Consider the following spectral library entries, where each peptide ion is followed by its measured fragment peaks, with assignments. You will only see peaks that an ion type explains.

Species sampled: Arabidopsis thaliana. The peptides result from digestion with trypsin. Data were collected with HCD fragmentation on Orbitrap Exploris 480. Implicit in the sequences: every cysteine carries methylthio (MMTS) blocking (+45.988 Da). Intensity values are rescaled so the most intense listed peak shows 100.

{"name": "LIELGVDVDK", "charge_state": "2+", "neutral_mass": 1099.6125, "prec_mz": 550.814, "mz": [129.10, 130.09, 143.12, 147.11, 171.11, 187.11, 199.18, 215.10, 215.14, 225.12, 227.18, 243.13, 262.14, 272.12, 300.16, 330.13, 343.20, 356.22, 361.21, 371.19, 385.21, 399.23, 476.24, 575.31, 632.33, 745.41, 856.44, 874.45, 987.54], "RelativeIntensity": [17, 6, 2, 12, 2, 8, 100, 2, 7, 3, 33, 9, 15, 11, 3, 3, 2, 13, 13, 2, 5, 2, 18, 5, 34, 25, 16, 58, 9], "ann": ["y1-H2O+", "y1-NH3+", "int(LG-CO)", "y1+", "int(LG)", "int(VD-CO)", "a2+", "int(VD)", "int(IE-CO)", "int(IE-H2O)", "b2+", "int(IE)", "y2+", "int(GVD)", "int(ELG)", "int(DVD)", "y3-H2O+", "b3+", "y3+", "int(GVDV)", "int(LGVD)", "int(ELGV)", "y4+", "y5+", "y6+", "y7+", "y8-H2O+", "y8+", "y9+"]}
Match probability: 0.99